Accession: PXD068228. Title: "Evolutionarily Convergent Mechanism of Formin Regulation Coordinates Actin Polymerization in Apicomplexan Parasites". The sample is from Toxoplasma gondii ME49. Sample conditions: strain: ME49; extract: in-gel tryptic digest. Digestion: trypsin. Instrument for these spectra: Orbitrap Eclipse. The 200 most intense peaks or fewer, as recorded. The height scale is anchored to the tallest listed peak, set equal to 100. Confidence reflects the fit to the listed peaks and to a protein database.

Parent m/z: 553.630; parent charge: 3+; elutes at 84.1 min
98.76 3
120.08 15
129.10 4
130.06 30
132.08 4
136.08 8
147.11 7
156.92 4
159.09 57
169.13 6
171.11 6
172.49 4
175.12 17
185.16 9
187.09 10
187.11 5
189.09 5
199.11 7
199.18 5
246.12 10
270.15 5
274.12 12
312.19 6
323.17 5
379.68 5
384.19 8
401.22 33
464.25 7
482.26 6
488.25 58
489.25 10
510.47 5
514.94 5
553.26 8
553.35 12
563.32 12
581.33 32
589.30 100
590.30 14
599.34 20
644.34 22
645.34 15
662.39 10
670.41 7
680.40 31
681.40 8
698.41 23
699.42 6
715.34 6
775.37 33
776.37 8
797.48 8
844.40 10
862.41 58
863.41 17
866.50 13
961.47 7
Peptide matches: {"VPTISTVVSWTSPER": 0.99}
PTMs: none; Chemical formula: C74H119N19O24; Explained intensity: 74%; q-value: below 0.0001; Source protein: S15 sporozoite-expressed protein (TGME49_202390, S8F9B5); Residues: 107-121; Observed mass: 1657.868 Da; Order taken from the database: V1-T6, P13-E14
Peak labels: 175.12 y1, 401.22 y3, 488.25 y4, 589.30 y5, 775.37 y6, 862.41 y7, 961.47 y8, 599.34 b6, 698.41 b7, 797.48 b8, 384.19 y3-NH3, 379.68 y6-NH3²⁺, 844.40 y7-H2O, 581.33 b6-H2O, 680.40 b7-H2O, 866.50 b9-H2O, 169.13 a2, 670.41 a7, 171.11 int(PT-CO), 187.11 int(VS), 189.09 int(ST), 199.11 int(PT), 246.12 int(SW-CO), 274.12 int(SW), 312.19 int(PTI), 159.09 imm(W), 489.25 y4 iso1, 590.30 y5 iso1, 681.40 b7-H2O iso1, 776.37 y6 iso1, 863.41 y7 iso1